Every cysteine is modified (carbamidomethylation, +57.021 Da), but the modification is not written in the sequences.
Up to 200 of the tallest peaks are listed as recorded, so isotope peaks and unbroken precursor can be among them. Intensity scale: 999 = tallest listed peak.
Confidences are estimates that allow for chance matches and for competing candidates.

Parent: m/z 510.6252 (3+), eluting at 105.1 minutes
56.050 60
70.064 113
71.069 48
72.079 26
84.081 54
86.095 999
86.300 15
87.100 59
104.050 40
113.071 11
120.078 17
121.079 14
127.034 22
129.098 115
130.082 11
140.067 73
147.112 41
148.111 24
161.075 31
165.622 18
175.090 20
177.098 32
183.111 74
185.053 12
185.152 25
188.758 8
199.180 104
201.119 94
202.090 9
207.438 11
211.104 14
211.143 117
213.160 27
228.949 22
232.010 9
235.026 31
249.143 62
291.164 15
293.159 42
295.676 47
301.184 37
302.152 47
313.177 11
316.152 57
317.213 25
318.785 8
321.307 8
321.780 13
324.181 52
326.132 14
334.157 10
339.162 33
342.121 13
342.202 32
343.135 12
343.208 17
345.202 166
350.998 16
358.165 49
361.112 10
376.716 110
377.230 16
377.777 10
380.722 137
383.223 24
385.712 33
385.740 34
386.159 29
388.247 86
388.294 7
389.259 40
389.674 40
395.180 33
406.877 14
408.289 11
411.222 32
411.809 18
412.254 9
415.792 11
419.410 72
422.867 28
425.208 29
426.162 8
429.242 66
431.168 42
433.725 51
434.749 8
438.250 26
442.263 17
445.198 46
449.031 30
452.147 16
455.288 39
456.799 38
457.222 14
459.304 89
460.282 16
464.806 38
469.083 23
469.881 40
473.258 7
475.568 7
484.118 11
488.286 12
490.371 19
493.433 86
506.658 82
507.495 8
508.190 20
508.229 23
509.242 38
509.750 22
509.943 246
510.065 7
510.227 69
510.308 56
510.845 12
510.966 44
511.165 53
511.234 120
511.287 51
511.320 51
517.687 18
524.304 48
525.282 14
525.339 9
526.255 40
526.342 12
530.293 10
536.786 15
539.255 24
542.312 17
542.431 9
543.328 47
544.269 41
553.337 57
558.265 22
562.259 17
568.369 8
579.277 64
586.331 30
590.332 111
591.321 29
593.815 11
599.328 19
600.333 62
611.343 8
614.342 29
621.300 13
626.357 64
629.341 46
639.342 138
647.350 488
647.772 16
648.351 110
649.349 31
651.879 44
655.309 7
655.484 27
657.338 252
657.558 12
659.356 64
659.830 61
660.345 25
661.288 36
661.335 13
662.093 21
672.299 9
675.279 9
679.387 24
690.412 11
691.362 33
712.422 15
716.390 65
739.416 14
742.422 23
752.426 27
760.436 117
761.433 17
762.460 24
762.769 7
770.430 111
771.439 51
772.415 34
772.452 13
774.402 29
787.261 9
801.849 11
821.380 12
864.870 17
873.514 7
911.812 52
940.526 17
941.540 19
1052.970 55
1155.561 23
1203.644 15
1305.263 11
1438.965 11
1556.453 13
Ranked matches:
- EVLSDILLGMAAGLK	99%
Calculated mass: 1528.8535 Da; Mass error: +0.2 ppm; Matched intensity: 39%; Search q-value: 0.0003; Observed mass: 1528.854 Da
Fragment annotation:
mz,ion
72.079,imm V
84.081,imm K-17
86.095,imm L/I
87.100,imm L/I 13C
147.112,y1
211.104,b2-18
213.160,internal VL
295.676,y6^2+
302.152,internal LGM
316.152,internal LSD
317.213,y3
324.181,y7^2+
342.202,b3
380.722,y8^2+
388.247,y4
411.222,b4-18
429.242,b4
442.263,y5-17
455.288,internal DILL
526.255,b5-18
542.312,y11-18^2+
544.269,b5
586.331,y12-17^2+
590.332,y6
639.342,b6-18
647.350,y7
648.351,y7 13C
649.349,y7 13C2
657.338,b6
752.426,b7-18
760.436,y8
761.433,y8 13C
770.430,b7
771.439,b7 13C
873.514,y9
940.526,b9

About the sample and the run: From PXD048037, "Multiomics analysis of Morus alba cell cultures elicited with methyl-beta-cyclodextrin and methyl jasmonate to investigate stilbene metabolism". The sample originates from Morus alba. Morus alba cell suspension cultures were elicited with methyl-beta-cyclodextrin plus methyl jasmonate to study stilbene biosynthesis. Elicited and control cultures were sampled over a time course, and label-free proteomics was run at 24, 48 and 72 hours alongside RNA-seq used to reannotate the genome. Recorded for this sample: material: suspension culture cells; extract: total protein, phenol extraction, tryptic digest. For digestion, trypsin was used. Acquisition: CID on 6550 iFunnel Q-TOF LC/MS.